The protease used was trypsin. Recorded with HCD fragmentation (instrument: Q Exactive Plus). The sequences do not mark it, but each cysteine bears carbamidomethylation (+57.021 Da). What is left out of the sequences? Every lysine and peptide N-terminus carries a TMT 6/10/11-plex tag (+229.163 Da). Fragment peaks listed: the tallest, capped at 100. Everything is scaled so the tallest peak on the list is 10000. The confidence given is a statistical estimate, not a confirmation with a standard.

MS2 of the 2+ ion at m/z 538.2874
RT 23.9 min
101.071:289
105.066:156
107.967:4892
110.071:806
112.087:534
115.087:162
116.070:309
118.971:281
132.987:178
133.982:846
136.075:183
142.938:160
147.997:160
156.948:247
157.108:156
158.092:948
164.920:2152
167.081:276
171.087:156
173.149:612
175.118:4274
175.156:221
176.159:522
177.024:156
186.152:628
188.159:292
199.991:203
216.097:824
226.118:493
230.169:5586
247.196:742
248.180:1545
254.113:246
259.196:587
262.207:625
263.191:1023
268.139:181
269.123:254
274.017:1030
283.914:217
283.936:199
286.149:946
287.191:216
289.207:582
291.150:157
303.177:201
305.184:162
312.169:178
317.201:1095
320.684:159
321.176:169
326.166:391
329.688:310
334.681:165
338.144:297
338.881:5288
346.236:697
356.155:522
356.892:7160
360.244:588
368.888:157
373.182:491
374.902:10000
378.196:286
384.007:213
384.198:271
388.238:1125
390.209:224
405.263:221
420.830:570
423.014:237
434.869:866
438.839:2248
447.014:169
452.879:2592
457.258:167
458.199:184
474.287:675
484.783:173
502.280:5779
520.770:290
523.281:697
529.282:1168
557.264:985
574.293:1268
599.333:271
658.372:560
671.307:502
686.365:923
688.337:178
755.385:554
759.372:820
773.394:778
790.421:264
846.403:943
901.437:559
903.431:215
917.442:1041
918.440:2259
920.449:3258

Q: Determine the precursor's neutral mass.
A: It comes to 1074.560 Da, via (m/z − 1.00728) × 2.

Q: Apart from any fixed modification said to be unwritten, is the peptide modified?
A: No.

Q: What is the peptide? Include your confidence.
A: SANPSSQR
Reliability: very high
Other possibilities: none found

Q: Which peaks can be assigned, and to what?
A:
mz,ion
175.118,y1
303.177,y2
390.209,y3
574.293,y5
688.337,y6
759.372,y7
317.201,b1
388.238,b2
502.280,b3
599.333,b4
686.365,b5
773.394,b6
157.108,y1-H2O
158.092,y1-NH3
286.149,y2-NH3
373.182,y3-NH3
557.264,y5-NH3
671.307,y6-NH3
755.385,b6-H2O
289.207,a1
360.244,a2
474.287,a3
658.372,a5
529.282,p-H2O^2
101.071,immonium Q
112.087,immonium R-NH3
230.169,whole tag

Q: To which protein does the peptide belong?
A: Nuclear autoantigen Sp-100 (Sp100, O35892), residues 360 to 367.

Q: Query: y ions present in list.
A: y1, y2, y3, y5, y6 and y7.

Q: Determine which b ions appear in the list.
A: b1, b2, b3, b4, b5 and b6.